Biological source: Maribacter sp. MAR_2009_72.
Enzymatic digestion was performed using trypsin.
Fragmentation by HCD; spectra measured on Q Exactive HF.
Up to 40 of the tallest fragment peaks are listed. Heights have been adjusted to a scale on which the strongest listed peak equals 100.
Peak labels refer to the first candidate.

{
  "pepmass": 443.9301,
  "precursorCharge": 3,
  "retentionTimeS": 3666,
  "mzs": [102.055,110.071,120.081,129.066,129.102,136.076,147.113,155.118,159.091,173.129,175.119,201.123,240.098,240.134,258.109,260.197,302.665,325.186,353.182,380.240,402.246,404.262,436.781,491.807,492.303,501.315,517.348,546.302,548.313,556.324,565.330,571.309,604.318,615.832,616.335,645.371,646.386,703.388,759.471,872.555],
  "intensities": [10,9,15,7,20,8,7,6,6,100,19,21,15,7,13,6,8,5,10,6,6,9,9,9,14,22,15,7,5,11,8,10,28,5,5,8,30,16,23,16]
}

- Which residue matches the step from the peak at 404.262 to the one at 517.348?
  Measured gap 113.086 versus residue mass 113.084: a match to leucine or isoleucine (L/I).

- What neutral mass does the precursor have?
  It is 1328.768 Da, since (m/z − 1.00728) × 3 gives that value.

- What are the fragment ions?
  imm(E) at 102.055; a2 at 173.129; y1 at 175.119; b2 at 201.123; int. EQ-H2O at 240.098; int. EQ at 258.109; y6++ at 380.240; y3 at 404.262; y7++ at 436.781; y8-H2O++ at 491.807; y8-NH3++ at 492.303; y4 at 517.348; y9-H2O++ at 556.324; y9++ at 565.330; b5 at 571.309; y5 at 646.386; y6 at 759.471; y7 at 872.555

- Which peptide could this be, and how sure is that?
  1. SLEQLLELTKR (0.99)

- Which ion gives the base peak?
  Assignment for m/z 173.129: a2, i.e. the first 2 residues (SL), charge 1+, minus CO.

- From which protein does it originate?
  Collagen triple helix repeat-containing protein (SAMN05192545_3416, A0ABY0UXA9, Maribacter dokdonensis), residues 629 to 639; number of other genes with the same peptide: 1.

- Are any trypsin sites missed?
  1 missed, following K10.